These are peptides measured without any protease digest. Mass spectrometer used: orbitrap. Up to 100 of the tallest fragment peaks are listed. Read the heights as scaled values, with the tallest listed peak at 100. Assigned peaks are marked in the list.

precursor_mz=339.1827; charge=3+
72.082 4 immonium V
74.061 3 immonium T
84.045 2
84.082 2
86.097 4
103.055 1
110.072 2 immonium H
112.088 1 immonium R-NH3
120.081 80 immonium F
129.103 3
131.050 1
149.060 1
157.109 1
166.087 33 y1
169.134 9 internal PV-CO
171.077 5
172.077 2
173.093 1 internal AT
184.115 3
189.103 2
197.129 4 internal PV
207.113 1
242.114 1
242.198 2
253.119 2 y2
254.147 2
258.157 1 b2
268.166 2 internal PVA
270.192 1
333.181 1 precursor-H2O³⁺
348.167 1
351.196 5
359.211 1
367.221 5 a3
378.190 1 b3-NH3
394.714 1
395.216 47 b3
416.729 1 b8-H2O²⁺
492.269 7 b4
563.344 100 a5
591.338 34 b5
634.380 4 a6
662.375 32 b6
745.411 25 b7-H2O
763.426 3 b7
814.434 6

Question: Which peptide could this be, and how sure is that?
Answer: {"RTHPVATSF": 0.99}

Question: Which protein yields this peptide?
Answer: Exosome complex component RRP43 (EXOSC8, Q96B26), residues 190 to 198.

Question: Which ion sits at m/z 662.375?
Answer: m/z 662.375 = b6; the first 6 residues (RTHPVA), charge 1+.

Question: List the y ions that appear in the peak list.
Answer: y1 and y2.